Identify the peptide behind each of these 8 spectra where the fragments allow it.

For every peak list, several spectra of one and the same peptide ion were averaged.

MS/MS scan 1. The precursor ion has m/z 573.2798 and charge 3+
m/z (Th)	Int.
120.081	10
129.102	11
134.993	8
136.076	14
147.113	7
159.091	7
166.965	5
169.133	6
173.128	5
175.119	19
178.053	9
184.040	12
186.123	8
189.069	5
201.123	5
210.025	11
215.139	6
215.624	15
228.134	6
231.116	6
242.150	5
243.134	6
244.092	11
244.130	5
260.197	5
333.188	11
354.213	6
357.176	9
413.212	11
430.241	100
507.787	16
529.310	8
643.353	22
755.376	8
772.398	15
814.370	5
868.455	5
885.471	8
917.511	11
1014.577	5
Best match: AGLGMMDGVLEN(+0.98)VPSAR (90%)
Explained peaks: {"175.12": "y1", "333.19": "y3", "430.24": "y4", "215.62": "y4^2", "529.31": "y5", "242.15": "b3", "413.21": "y4-NH3", "868.46": "y8-H2O", "189.07": "int(GM)", "215.14": "int(LE-CO)", "228.13": "int(GLG)", "243.13": "int(LE)"}

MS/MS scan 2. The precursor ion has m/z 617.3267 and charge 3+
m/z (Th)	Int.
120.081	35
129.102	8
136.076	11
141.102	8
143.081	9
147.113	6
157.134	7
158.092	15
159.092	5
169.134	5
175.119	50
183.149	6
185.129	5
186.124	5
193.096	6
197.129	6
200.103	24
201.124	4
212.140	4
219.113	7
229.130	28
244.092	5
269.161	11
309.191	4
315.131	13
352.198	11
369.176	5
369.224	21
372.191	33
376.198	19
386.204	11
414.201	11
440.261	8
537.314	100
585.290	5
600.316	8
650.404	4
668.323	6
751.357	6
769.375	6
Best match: AAGDVPLSGTETTLPAPPR (99%)
Explained peaks: {"175.12": "y1", "369.22": "y3", "440.26": "y4", "537.31": "y5", "269.16": "y5^2", "650.40": "y6", "143.08": "b2", "200.10": "b3", "315.13": "b4", "414.20": "b5", "158.09": "y1-NH3", "352.20": "y3-NH3", "386.20": "a5", "169.13": "int(VP-CO)", "197.13": "int(VP)", "201.12": "int(LS)", "244.09": "int(AGD)", "369.18": "int(GDVP)", "585.29": "int(PLSGTE)"}

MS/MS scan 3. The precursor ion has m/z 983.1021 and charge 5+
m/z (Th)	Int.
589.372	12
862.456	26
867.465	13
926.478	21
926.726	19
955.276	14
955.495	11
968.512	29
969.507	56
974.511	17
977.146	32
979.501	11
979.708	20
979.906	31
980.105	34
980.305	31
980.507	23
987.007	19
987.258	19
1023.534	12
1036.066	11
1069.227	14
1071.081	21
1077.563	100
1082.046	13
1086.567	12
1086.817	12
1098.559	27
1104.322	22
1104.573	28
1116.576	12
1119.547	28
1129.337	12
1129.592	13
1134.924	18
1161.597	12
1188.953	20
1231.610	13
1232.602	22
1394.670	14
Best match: AAQEVANHLGTVHHEIHFTVQEGLDAIRDVIYHIETYDVTTIR (60%); else none of these (40%)
Explained peaks: {"589.37": "y5", "867.47": "y7", "968.51": "y8", "1188.95": "b32^3", "1394.67": "b26-NH3^2", "979.50": "p-H2O^5", "979.71": "p-NH3^5", "979.91": "p-NH3^5 iso1", "980.11": "p-NH3^5 iso2", "980.31": "p-NH3^5 iso3"}

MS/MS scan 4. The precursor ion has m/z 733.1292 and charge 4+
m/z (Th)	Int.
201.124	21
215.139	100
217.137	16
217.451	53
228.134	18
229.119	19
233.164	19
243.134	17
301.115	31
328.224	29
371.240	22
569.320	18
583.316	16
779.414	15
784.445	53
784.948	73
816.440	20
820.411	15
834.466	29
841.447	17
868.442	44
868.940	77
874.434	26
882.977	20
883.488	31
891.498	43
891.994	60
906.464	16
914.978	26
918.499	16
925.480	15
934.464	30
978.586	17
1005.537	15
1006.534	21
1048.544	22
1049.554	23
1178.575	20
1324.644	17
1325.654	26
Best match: ANQFLGMEPLPTFIANDVIKM(+15.99)PDVPR (60%); else none of these (40%)
Explained peaks: {"371.24": "y3", "583.32": "y5", "914.98": "y16^2", "1178.58": "y21^2", "841.45": "y7-NH3", "882.98": "y16-CH4SO^2", "906.46": "y16-NH3^2", "883.49": "y16-CH4SO^2 iso1"}

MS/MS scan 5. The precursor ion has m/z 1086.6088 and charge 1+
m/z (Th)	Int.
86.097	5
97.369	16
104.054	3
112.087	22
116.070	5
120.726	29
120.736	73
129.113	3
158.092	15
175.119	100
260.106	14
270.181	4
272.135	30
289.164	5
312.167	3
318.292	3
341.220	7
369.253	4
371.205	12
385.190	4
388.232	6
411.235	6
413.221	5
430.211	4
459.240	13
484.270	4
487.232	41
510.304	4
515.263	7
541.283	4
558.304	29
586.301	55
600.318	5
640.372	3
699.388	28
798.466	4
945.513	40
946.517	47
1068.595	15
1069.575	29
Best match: AGMVAGVIVNR (99%)
Explained peaks: {"175.12": "y1", "289.16": "y2", "388.23": "y3", "260.11": "b3", "430.21": "b5", "487.23": "b6", "586.30": "b7", "699.39": "b8", "640.37": "y6-NH3", "459.24": "a6", "558.30": "a7", "1068.60": "p-H2O", "1069.58": "p-NH3", "270.18": "int(GVI)", "341.22": "int(AGVI)", "369.25": "int(GVIV)", "86.10": "imm(L/I)", "104.05": "imm(M)", "112.09": "imm(R-NH3)", "129.11": "imm(R)"}

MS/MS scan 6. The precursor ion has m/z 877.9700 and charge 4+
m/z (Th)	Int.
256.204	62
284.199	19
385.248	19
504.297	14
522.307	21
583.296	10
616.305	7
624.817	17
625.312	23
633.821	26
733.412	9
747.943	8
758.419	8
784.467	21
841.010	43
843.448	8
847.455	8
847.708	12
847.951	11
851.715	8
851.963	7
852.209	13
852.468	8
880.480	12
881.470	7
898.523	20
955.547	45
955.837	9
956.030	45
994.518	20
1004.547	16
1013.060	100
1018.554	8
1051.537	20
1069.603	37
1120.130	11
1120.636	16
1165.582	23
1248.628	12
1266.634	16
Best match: AKIITHPNFNGNTLDNDIMLIKLSSPATLNSR (60%); else none of these (40%)
Explained peaks: {"758.42": "y7", "994.52": "y18^2", "1004.55": "b9-H2O"}

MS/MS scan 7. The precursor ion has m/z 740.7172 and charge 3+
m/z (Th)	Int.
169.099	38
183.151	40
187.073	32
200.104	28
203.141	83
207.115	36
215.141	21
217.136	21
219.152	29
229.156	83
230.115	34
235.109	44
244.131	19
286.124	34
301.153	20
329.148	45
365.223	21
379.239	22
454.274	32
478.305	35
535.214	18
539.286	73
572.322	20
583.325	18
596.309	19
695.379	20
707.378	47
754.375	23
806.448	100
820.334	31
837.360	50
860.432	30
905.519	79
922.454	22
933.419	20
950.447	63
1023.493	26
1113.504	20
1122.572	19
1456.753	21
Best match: AAGEPLPAVVPAGPDNPMGLYAL (90%)
Explained peaks: {"203.14": "y2", "200.10": "b3", "329.15": "b4", "539.29": "b6", "707.38": "b8", "806.45": "b9", "905.52": "b10", "1456.75": "b16", "301.15": "a4", "286.12": "int(PMG)", "379.24": "int(PLPA)", "478.31": "int(PLPAV)"}

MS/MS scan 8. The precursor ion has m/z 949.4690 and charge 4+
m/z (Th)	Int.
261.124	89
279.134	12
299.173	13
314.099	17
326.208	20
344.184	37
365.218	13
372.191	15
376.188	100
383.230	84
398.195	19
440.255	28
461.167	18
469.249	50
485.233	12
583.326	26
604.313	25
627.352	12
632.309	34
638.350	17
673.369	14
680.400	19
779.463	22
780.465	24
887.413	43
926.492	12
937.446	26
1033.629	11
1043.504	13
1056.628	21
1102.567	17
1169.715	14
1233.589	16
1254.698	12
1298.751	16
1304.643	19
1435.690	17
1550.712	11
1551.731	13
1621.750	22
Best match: AFQASNKNIADAVNSVLTDTIADMSQDTSIHEFIK (60%); else none of these (40%)
Explained peaks: {"673.37": "y5", "1304.64": "y11", "1435.69": "y12", "1550.71": "y13", "1621.75": "y14", "1551.73": "y13 iso1"}

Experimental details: Sample species: Escherichia coli. The peptide ions were fragmented by HCD.